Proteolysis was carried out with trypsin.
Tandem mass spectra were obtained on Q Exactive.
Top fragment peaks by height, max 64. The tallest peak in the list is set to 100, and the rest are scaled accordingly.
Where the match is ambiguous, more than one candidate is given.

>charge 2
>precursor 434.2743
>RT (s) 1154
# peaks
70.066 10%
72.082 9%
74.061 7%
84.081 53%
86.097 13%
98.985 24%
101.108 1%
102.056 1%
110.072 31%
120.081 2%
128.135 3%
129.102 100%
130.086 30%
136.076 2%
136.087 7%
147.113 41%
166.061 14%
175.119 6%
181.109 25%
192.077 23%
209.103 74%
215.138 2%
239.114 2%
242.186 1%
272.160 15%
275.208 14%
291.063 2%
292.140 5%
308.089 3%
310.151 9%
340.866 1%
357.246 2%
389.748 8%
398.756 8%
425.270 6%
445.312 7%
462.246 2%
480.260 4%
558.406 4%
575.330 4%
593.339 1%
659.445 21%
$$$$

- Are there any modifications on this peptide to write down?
  No, there is none to report.

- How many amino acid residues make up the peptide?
  The peptide has 8 residues.

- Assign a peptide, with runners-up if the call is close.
  AHTLGLKK [0.99]

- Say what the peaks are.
  129.102 y1-H2O+, 209.103 b2+, 84.081 Imm-K-NH3, 147.113 y1+, 110.072 Imm-H, 130.086 y1-NH3+, 181.109 a2+, 659.445 y6+, 272.160 TLG internal, 275.208 y2+, 86.097 Imm-L/I, 310.151 b3+, 389.748 y7-H2O++, 398.756 y7++, 74.061 Imm-T, 445.312 y4+, 425.270 precursor-H2O++, 292.140 b3-H2O+, 575.330 b6-H2O+, 480.260 b5+, 215.138 TL internal, 239.114 HT internal, 462.246 b5-H2O+, 242.186 LK internal, 101.108 Imm-K, 593.339 b6+

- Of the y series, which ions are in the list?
  y1, y2, y4, y6 and y7.